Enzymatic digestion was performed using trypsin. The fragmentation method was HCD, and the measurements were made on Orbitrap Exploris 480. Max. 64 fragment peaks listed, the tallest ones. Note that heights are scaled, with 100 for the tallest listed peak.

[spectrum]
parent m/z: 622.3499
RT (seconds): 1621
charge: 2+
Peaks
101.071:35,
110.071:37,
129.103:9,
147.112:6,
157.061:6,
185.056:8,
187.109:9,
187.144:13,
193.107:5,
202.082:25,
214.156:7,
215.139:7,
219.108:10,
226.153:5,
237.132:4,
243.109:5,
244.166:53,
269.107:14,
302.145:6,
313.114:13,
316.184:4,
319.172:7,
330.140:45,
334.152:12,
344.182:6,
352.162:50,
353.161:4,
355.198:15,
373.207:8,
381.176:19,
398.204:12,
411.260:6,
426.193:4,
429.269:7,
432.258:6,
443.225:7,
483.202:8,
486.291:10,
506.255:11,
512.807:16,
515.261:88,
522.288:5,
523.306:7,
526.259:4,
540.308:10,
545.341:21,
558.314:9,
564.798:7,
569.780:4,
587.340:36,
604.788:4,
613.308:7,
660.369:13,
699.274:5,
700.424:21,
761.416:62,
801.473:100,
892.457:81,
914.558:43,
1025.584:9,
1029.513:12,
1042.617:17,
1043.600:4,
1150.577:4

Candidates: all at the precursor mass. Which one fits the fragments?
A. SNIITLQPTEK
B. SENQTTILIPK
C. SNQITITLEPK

SNQITITLEPK (C). Ion matches (b and y): 3 for A, 2 for B and 12 for C.

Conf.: confident
Peak assignments:
imm Q 101.07
y1-H2O 129.10
y1 147.11
b2-NH3 185.06
int IT-CO 187.14
b2 202.08
int IT 215.14
y2-H2O 226.15
int NQ 243.11
y2 244.17
a3 302.15
b3-NH3 313.11
int TIT 316.18
b3 330.14
int TLE 344.18
y3-H2O 355.20
y3 373.21
int ITIT 429.27
b4 443.23
y4 486.29
y9-H2O(2+) 512.81
b5-H2O 526.26
y5 587.34
y6 700.42
y7 801.47
y8 914.56
y9-NH3 1025.58
y9 1042.62
Probably mixed in: DVHMTDLISGR (2+, m/z 622.31): y3 319.17, b3 352.16, y4 432.26, b4 483.20, y5 545.34, y6 660.37, b6 699.27, y7 761.42, y8 892.46, y9 1029.51